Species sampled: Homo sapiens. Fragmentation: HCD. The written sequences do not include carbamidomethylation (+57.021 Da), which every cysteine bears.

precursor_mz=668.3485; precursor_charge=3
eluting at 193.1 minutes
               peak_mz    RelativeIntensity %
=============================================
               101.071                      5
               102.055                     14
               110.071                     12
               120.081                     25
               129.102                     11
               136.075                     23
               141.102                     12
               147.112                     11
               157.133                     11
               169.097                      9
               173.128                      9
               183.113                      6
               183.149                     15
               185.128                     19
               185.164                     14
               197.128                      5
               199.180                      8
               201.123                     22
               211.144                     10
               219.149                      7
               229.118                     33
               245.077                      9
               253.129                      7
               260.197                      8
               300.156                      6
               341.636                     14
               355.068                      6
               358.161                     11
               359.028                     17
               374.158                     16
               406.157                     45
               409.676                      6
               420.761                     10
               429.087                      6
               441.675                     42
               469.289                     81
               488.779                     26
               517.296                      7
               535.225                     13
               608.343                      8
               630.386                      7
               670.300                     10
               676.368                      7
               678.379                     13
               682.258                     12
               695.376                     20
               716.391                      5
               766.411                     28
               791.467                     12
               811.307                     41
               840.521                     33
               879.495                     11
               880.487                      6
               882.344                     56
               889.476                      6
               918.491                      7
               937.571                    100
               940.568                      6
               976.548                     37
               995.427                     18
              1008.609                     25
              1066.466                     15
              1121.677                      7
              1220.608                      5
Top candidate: HSYFM(ox)EAIAPPLLQELK (99%)
PTMs: oxidation on M5
Precursor mass error: +0.1 ppm
Share of listed intensity explained: 65%
Protein: Fatty acid synthase (FASN, P49327)
Protein's organism: Homo sapiens
What each peak is: 147.112 = y1, 260.197 = y2, 517.296 = y4, 630.386 = y5, 840.521 = y7, 420.761 = y7 2+, 937.571 = y8, 469.289 = y8 2+, 1008.609 = y9, 535.225 = b4, 682.258 = b5, 341.636 = b5 2+, 811.307 = b6, 406.157 = b6 2+, 882.344 = b7, 441.675 = b7 2+, 995.427 = b8, 1066.466 = b9, 129.102 = y1-H2O, 141.102 = internal AP-CO, 157.133 = internal AI-CO, 169.097 = internal AP, 183.149 = internal PL-CO, 185.128 = internal AI, 211.144 = internal PL, 678.379 = internal PPLLQE, 101.071 = imm. Q, 102.055 = imm. E, 110.071 = imm. H, 120.081 = imm. F, 136.075 = imm. Y